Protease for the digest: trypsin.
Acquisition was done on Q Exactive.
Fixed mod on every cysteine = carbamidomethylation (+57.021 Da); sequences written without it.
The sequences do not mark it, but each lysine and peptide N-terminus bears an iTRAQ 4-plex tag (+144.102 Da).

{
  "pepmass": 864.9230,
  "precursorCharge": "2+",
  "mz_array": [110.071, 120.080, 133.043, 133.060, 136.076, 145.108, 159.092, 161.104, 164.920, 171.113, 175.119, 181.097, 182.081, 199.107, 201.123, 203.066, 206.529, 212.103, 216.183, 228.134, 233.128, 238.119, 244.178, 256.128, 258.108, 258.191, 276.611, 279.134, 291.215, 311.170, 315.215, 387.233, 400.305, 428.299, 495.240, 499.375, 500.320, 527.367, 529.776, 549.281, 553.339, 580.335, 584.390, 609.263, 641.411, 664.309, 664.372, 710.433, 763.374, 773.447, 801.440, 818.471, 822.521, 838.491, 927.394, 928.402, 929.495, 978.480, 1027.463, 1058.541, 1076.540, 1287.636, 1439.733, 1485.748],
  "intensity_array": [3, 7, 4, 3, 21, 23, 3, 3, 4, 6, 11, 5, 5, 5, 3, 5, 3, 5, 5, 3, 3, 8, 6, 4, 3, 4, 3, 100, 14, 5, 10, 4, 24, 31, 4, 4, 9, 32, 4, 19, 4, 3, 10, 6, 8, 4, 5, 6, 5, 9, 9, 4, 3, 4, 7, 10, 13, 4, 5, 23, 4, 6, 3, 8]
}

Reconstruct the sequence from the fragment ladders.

Neutral precursor mass: 1727.831 Da, from m/z 864.9230 at charge 2+.

Stepping through the y ions from the C-terminus, beginning from water plus a proton (19.018):
y1 182.081: +163.063 = Y
y2 279.134: +97.053 = P
y? 928.402: +649.268 = unidentified residues
From the last y ion to the whole peptide (MH+): 800.44 = unidentified residues

b series, N-terminal end first, starting from the mass of a proton (1.007):
b1 258.191: +257.184 = L/I with the terminal +144.10
b2 315.215: +57.024 = G
b3 428.299: +113.084 = L/I
b4 527.367: +99.068 = V
b5 584.390: +57.023 = G
b6 641.411: +57.021 = G
b7 801.440: +160.029 = C(+57.02)
b8 929.495: +128.055 = Q
b9 1058.541: +129.046 = E

b 1058.541 plus y 279.134 differs from the neutral mass plus two protons by 392.17 = unidentified residues

Reading, N- to C-terminus: LGLVGGCQE<392.17>PY (unresolved stretches are given as masses). L is written for L/I.

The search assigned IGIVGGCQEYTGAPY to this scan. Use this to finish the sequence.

Gap 392.17 -> YTGA (392.170)
The whole peptide comes to 1727.831 Da, against 1727.831 measured.

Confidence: high
Assignments: immonium C(cam) (133.04), immonium Y (136.08), intact tag (145.11), int GI (171.11), y1 (182.08), int QE (258.11), b1 (258.19), y2 (279.13), b2 (315.22), a3 (400.31), b3 (428.30), a4 (499.38), b4 (527.37), b5 (584.39), b6 (641.41), a7 (773.45), b7 (801.44), y8 (928.40), b8 (929.50), b9 (1058.54)